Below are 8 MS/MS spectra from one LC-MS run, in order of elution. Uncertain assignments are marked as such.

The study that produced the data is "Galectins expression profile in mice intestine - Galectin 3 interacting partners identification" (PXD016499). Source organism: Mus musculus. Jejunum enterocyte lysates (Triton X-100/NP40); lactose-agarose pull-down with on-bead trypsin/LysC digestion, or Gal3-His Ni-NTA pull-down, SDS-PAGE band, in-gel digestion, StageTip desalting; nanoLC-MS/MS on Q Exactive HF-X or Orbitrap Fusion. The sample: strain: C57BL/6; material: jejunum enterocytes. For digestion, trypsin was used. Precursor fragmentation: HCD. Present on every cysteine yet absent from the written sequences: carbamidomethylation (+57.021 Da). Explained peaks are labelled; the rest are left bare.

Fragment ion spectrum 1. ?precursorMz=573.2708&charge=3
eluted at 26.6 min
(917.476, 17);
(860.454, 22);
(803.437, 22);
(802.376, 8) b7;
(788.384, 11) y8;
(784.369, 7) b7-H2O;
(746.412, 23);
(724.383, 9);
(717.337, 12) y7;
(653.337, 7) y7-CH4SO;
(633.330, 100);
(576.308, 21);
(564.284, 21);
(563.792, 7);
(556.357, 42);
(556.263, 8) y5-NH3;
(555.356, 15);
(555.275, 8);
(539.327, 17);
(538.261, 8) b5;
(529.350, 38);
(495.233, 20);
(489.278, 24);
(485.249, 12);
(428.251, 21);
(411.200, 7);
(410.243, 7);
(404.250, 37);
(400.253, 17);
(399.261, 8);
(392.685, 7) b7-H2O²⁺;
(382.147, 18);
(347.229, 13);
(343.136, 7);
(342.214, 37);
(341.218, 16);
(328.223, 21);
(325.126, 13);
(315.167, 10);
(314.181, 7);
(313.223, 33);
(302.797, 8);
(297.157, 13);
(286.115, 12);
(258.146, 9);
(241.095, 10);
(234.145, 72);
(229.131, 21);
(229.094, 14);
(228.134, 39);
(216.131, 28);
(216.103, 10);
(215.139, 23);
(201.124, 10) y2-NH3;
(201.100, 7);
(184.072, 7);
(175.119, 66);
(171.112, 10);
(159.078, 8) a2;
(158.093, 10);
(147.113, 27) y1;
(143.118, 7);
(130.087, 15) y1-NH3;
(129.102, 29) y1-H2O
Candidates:
* N(deam)AIHTYTQAGSHM(ox)AAK	uncertain
* N(deam)AIHTYTQAGSH(ox)MAAK	outside chance
Too few site-determining ions to place the modification firmly.

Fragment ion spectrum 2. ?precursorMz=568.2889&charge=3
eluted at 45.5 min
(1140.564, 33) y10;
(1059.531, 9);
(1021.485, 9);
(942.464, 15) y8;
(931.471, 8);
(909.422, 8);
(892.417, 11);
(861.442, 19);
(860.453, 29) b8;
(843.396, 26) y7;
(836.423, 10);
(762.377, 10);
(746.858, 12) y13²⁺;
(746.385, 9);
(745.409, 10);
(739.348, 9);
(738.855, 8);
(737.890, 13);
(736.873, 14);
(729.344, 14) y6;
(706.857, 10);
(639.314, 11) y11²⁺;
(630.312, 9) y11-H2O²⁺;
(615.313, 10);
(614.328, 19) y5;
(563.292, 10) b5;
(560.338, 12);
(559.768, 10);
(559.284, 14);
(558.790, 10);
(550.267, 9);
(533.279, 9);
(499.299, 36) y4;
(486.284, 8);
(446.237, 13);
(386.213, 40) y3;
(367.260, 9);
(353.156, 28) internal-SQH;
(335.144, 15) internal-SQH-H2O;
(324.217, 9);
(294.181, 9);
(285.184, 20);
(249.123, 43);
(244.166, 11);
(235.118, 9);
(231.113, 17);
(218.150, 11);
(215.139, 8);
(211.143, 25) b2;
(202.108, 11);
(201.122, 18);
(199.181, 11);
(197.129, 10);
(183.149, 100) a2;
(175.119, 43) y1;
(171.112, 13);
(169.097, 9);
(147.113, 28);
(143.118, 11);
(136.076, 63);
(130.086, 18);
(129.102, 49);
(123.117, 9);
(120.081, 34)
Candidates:
* (+26)-ALSQHPTVNDDLPNR	probable

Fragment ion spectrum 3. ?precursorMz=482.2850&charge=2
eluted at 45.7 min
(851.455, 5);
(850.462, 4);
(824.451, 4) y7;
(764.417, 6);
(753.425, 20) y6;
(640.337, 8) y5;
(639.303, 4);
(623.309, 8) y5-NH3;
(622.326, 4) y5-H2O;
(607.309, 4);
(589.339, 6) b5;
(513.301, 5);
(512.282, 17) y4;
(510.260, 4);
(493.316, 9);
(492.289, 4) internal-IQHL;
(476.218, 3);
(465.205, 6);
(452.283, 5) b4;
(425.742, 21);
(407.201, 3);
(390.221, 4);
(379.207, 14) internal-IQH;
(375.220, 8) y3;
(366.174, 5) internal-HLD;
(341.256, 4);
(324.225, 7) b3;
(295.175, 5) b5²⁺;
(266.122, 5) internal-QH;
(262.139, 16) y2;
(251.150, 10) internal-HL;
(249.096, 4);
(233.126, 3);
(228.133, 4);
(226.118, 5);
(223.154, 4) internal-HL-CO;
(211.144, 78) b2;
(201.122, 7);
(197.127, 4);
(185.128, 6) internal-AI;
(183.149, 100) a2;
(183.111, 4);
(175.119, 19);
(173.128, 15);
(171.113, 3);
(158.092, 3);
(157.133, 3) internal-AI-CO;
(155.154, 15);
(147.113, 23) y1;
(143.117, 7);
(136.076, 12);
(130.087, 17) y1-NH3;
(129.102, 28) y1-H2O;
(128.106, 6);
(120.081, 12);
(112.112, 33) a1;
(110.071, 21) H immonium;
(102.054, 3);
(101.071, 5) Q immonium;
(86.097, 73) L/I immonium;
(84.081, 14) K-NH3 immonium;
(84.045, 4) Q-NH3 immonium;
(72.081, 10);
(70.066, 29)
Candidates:
* (+26)-IAIQHLDK	favoured

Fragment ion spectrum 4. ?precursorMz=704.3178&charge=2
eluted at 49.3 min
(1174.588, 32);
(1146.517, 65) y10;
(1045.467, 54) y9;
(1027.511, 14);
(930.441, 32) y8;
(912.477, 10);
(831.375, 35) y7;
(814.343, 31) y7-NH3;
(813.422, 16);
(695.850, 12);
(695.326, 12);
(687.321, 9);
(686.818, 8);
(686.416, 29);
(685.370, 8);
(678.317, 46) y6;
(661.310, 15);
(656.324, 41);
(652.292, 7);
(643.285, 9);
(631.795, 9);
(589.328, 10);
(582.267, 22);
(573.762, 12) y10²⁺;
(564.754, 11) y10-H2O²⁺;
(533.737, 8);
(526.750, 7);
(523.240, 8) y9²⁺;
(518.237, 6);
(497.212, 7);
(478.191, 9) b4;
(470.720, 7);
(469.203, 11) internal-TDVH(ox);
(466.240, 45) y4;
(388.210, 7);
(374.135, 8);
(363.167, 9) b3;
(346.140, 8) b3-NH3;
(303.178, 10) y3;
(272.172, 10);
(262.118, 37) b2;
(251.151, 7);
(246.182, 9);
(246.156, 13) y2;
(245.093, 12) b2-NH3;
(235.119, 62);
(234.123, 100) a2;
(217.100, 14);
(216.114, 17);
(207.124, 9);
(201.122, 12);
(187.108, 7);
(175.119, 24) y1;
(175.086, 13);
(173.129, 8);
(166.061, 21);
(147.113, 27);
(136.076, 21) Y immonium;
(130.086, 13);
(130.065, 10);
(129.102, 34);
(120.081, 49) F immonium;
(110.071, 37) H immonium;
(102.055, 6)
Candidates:
* NFTDVH(ox)PDYGAR	favoured

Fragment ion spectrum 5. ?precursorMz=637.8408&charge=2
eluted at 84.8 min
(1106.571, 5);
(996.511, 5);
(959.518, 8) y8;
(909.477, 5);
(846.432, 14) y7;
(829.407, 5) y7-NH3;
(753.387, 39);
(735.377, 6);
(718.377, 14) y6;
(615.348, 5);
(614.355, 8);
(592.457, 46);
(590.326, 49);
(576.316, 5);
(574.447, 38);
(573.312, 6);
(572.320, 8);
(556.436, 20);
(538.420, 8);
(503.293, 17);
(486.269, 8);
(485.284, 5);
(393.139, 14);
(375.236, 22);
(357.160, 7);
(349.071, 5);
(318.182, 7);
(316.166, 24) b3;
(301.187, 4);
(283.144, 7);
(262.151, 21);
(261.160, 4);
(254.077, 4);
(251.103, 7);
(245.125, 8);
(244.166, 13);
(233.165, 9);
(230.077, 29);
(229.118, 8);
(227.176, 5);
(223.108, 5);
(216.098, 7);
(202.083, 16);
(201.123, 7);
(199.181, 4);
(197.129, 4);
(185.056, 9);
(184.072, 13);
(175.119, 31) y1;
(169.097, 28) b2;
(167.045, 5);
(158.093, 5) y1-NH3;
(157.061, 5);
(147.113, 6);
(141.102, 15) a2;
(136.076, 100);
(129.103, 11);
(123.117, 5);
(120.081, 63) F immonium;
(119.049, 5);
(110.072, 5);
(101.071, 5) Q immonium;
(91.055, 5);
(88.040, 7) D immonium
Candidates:
* (+26)-AAFLQSLVEDR	favoured

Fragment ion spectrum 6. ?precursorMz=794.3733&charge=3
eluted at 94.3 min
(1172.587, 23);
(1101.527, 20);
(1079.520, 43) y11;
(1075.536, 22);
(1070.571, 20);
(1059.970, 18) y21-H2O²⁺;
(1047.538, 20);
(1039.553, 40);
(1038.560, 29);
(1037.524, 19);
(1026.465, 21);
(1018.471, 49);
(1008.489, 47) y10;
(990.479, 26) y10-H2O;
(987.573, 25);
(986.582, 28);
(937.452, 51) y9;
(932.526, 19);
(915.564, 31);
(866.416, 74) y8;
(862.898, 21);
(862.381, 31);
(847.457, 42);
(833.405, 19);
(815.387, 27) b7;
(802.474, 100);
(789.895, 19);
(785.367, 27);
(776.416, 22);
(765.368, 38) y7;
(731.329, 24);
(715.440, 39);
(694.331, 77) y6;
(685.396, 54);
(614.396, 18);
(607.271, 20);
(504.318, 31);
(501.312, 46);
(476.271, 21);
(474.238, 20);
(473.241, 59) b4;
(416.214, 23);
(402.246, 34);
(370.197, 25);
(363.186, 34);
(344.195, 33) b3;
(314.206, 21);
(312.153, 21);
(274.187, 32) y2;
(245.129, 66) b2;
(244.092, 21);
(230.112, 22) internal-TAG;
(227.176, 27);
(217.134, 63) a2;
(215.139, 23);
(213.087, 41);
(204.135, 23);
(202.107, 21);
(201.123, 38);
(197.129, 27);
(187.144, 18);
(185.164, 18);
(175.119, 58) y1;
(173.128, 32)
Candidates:
* (+26)-AFVEVNEEGTEAAAATAGMMTVR	probable

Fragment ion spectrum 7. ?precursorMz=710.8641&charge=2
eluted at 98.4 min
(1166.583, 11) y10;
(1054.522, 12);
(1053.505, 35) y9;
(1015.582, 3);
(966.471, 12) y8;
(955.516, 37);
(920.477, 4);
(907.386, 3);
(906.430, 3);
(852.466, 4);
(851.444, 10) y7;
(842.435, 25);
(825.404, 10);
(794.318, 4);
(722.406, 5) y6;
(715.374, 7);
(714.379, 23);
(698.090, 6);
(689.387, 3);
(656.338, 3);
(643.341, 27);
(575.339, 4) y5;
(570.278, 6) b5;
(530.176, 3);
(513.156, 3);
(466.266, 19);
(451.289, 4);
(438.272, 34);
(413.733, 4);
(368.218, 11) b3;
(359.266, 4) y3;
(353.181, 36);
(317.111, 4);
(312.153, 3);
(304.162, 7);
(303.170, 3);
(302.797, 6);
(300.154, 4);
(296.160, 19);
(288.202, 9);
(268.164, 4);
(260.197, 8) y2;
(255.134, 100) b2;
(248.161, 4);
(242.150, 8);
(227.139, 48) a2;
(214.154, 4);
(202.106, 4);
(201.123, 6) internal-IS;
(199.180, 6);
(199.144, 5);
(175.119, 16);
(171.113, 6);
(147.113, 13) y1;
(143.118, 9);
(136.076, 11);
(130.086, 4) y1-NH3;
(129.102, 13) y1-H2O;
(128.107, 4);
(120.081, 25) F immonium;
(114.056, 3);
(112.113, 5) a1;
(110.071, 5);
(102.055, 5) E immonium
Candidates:
* (+26)-LDISDEFSEVIK	probable

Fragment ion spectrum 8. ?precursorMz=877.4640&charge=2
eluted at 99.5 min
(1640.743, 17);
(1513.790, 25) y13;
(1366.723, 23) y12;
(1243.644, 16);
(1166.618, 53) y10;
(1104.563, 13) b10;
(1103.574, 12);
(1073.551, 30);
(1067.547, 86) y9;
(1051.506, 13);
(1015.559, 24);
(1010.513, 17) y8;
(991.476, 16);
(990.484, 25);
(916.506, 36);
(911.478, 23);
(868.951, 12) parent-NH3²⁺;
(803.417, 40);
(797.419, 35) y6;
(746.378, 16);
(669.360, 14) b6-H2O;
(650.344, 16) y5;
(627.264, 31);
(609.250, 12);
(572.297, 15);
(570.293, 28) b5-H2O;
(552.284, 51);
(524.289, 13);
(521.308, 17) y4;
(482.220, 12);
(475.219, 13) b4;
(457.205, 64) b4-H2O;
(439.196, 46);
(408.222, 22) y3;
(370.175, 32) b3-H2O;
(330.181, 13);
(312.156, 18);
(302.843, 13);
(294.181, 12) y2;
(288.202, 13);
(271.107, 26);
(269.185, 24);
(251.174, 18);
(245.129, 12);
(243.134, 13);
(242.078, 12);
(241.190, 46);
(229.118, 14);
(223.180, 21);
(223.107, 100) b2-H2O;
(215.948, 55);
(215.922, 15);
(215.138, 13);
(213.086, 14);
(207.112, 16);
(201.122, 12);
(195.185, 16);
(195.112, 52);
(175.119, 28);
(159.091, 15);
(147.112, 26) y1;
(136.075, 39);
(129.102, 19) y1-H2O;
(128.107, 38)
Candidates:
* (ac)-TPFSLVGNVFELNFK	probable
Elemental formula: C84H124N18O23